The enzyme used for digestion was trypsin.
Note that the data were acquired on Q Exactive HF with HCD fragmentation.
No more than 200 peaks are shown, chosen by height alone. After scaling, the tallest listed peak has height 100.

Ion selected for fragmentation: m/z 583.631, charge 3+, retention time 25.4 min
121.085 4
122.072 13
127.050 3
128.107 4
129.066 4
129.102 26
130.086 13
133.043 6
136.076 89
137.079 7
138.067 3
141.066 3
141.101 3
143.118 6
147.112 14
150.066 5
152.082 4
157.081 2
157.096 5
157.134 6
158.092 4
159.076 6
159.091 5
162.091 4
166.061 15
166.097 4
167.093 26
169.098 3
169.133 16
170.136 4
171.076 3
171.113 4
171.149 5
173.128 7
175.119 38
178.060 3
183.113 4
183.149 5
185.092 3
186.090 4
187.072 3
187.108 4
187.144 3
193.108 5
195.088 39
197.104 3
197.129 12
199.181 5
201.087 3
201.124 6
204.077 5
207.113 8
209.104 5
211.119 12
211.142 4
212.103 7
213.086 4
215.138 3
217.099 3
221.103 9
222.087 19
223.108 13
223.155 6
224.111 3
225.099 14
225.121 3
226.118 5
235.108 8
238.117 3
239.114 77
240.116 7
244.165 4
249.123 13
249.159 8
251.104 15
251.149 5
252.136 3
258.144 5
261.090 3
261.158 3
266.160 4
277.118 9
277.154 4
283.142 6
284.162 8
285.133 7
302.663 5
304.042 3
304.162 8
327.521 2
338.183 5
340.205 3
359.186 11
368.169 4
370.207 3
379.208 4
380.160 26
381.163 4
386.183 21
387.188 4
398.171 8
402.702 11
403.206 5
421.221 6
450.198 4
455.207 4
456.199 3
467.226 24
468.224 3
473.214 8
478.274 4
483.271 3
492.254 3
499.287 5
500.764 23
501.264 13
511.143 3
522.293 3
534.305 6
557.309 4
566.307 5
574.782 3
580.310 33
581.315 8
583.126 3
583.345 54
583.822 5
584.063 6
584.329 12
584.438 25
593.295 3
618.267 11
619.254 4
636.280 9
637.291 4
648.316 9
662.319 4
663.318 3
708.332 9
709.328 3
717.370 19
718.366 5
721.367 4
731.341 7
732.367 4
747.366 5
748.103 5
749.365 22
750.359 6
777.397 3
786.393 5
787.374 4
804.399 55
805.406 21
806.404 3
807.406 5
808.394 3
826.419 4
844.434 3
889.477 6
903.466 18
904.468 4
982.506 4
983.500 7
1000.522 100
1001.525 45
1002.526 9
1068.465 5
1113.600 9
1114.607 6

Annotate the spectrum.
y1 +R = 175.119 | y2 +E = 304.162 | y3 +Y = 467.226 | y4 +I = 580.310 | y5 +H = 717.370 | y5 2+ = 359.186 | y6 +S = 804.399 | y6 2+ = 402.702 | y7 +V = 903.466 | y8 +P = 1000.522 | y8 2+ = 500.764 | y9 +L = 1113.600 | y9 2+ = 557.309 | b2 +TH = 239.114 | b3 +F = 386.183 | b4 +S = 473.214 | b5 +Y = 636.280 | b6 +L = 749.365 | y1-NH3 = 158.092 | y3-NH3 = 450.198 | y6-H2O = 786.393 | y6-NH3 = 787.374 | y8-H2O = 982.506 | y8-NH3 = 983.500 | y8-NH3 2+ = 492.254 | y12-NH3 2+ = 747.366 | b2-H2O = 221.103 | b3-H2O = 368.169 | b4-H2O = 455.207 | b5-H2O = 618.267 | a2 = 211.119 | a6 = 721.367 | int(VS-H2O) = 169.098 | int(PV-CO) = 169.133 | int(VS) = 187.108 | int(SH-CO) = 197.104 | int(PV) = 197.129 | int(FS-CO) = 207.113 | int(FS-H2O) = 217.099 | int(SY-CO) = 223.108 | int(HI-CO) = 223.155 | int(SH) = 225.099 | int(FS) = 235.108 | int(YL-CO) = 249.159 | int(SY) = 251.104 | int(HI) = 251.149 | int(YL) = 277.154 | int(PVS) = 284.162 | int(HF) = 285.133 | int(SHI) = 338.183 | int(FSY-H2O) = 380.160 | int(FSY) = 398.171 | int(PVSH) = 421.221 | int(PVSHI) = 534.305 | immonium Y = 136.076 | immonium Y isotope = 137.079 | int(PV-CO) isotope = 170.136 | int(SY-CO) isotope = 224.111 | b2 isotope = 240.116 | int(FSY-H2O) isotope = 381.163 | b3 isotope = 387.188 | y6 2+ isotope = 403.206 | y8 2+ isotope = 501.264 | y4 isotope = 581.315 | y6 isotope = 805.406 | y6 2nd isotope = 806.404 | y7 isotope = 904.468 | y8 isotope = 1001.525 | y8 2nd isotope = 1002.526 | y9 isotope = 1114.607

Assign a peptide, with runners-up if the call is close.
THFSYLPVSHIYER
Confidence: 99%

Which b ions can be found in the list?
b2, b3, b4, b5 and b6.

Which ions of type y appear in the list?
y1, y2, y3, y4, y5, y6, y7, y8 and y9.

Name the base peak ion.
The peak at m/z 1000.522 is the ion y8, which here means the last 8 residues (PVSHIYER), charge 1+.

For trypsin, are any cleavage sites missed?
No, none.